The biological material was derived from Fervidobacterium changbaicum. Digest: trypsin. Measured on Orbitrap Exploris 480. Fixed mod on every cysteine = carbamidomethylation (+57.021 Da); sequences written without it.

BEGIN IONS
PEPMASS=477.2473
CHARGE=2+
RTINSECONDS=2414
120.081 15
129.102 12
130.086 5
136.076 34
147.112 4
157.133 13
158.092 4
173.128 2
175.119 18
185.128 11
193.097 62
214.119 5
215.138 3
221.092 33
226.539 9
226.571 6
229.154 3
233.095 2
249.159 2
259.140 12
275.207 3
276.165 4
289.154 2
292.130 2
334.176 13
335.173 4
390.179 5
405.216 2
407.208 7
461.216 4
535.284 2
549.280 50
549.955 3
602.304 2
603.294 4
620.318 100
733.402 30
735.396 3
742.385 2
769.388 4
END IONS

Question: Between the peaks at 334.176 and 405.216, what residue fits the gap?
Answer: The observed gap, 71.040, agrees with the residue mass of alanine (A), 71.037.

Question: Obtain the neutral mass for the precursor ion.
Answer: From (m/z − 1.00728) × 2 we get 952.480 Da.

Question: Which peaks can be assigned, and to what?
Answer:
136.076 immonium Y
157.133 internal IA-CO
158.092 y(1)-NH3
175.119 y(1)
185.128 internal IA
193.097 a(2)
214.119 internal AAA
221.092 b(2)
233.095 internal MT
259.140 y(2)-NH3
276.165 y(2)
334.176 b(3)
390.179 y(3)-NH3
405.216 b(4)
407.208 y(3)
461.216 y(4)-NH3
549.280 y(5)
602.304 y(6)-H2O
603.294 y(6)-NH3
620.318 y(6)
733.402 y(7)

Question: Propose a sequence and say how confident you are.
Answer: GYIAAAMTR
Conf.: almost certain

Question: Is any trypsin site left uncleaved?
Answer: No, none.

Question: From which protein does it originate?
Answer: BMP family ABC transporter substrate-binding protein (CBS1_08005, A0ABX5QT34), residues 139 to 147.